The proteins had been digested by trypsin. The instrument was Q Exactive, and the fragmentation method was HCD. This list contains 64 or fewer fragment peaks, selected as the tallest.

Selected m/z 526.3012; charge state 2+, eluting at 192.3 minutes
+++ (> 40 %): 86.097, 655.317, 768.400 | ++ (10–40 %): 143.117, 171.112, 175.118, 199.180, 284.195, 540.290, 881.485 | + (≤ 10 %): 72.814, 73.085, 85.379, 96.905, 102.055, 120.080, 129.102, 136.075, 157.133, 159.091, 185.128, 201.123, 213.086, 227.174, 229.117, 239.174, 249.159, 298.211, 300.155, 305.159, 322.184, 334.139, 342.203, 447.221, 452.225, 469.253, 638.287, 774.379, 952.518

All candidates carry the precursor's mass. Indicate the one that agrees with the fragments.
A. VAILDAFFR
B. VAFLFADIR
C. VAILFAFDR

Answer A: VAILDAFFR. The b and y ions that match come to 10 for A, 4 for B and 7 for C.

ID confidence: high
Peak labels:
immonium L/I	86.097
y5	655.317
y6	768.400
b2	171.112
a2	143.117
y4	540.290
internal-IL-CO	199.180
b3	284.195
y7	881.485
y1	175.118
internal-AI-CO	157.133
y3	469.253
immonium F	120.080
internal-IL	227.174
y8	952.518
internal-LD-CO	201.123
y2-NH3	305.159
internal-AI	185.128
internal-ILD	342.203
y2	322.184
internal-LD	229.117
internal-LDA	300.155
y3-NH3	452.225
internal-DAF	334.139
internal-AIL	298.211
internal-LDAF	447.221
y5-NH3	638.287